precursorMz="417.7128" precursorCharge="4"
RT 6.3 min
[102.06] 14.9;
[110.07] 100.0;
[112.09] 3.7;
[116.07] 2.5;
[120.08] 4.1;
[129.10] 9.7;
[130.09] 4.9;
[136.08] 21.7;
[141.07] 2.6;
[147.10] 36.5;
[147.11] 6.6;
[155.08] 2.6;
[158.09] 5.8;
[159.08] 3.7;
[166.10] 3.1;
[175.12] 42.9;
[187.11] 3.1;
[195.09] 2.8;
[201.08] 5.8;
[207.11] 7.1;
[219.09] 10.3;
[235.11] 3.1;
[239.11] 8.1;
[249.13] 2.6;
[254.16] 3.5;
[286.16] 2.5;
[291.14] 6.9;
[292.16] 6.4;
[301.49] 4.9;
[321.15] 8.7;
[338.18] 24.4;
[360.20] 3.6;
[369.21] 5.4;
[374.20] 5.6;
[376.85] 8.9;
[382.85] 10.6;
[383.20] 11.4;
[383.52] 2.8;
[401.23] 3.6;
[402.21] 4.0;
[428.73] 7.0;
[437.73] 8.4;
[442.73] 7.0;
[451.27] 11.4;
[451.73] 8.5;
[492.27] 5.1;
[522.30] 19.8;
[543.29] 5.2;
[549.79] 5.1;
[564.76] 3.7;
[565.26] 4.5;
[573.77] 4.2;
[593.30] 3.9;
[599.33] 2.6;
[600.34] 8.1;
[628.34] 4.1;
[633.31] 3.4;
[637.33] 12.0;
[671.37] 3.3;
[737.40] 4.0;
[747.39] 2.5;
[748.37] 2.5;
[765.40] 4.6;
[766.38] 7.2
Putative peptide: HTTTRPAHEDALYR (0.99)
Mods: none
Formula: C71H110N24O23
Error: +2.7 ppm
Explained intensity: 62%
Neutral mass: 1666.822 Da
Residues whose order the peaks leave open: H1-T2, T3-A7
Fragment annotation: 102.06 imm. E; 110.07 imm. H; 112.09 imm. R-NH3; 136.08 imm. Y; 158.09 y1-NH3; 175.12 y1; 239.11 b2; 254.16 internal-RP; 301.49 b8^3+; 321.15 y2-NH3; 338.18 y2; 374.20 b7-H2O^2+; 382.85 b10^3+; 383.20 b7^2+; 442.73 b8-H2O^2+; 451.27 y3; 451.73 b8^2+; 522.30 y4; 564.76 b10-H2O^2+; 565.26 b10-H2O^2+ isotope; 573.77 b10^2+; 637.33 y5; 747.39 b7-H2O; 748.37 b7-NH3; 765.40 b7; 766.38 y6

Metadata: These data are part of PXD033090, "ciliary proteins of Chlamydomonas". Sample: Chlamydomonas reinhardtii. Cilia isolated by pH shock deciliation and sucrose gradient; RIPA lysis, acetone precipitation, reduction/alkylation, trypsin digestion in SDC; nano-LC C18 (EASY-nLC1200) on Q Exactive HF-X, DDA top 20 HCD; label-free quantification. Experimental condition: strain: 21gr (CC-1690, mt+); genotype: wild type; material: cilia. The proteins were cleaved with trypsin. The method of fragmentation was HCD.